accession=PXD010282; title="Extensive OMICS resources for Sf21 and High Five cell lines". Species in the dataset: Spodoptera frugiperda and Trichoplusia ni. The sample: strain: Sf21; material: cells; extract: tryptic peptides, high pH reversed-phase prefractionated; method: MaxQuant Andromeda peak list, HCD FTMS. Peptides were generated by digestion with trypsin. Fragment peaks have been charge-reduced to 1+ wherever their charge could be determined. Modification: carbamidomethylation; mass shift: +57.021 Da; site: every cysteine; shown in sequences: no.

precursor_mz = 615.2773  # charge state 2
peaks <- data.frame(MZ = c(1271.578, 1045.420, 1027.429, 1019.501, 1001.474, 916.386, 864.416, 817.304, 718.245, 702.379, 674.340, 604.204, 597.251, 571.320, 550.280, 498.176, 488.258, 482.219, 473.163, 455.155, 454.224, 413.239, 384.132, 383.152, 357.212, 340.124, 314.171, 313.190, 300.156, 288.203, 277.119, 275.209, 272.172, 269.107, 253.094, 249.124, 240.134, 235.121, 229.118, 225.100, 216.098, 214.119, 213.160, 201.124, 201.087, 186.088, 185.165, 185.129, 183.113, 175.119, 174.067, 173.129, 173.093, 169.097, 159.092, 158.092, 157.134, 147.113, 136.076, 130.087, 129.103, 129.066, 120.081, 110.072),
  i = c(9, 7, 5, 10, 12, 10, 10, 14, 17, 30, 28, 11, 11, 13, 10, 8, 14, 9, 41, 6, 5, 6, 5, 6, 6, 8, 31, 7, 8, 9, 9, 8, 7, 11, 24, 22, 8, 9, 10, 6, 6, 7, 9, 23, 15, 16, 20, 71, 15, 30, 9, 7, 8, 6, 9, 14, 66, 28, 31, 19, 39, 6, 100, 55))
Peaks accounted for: y4 473.163; y5 +M 604.204; y6 +N 718.245; y8 +VV 916.386; y9 +E 1045.420; b2 +LA 185.129; b3 +E 314.171; b4 +V 413.239; y4-H2O 455.155; a2 157.134; internal AEV 300.156; internal VVN 313.190; internal HDS 340.124; internal NMH 383.152; internal MHD 384.132; internal VNMH 482.219; internal NMHD 498.176; Imm-H 110.072
Candidate sequences:
1. LAEVVNMHDSD - 99%
PTMs: none
Elemental formula: C50H80N14O20S
Share of listed intensity explained: 34%
Bond coverage: 6 of 10
Precursor neutral mass: 1228.540 Da
Cleavage: one end was not made by the enzyme
Residues whose order the peaks leave open: L1-A2, H8-D11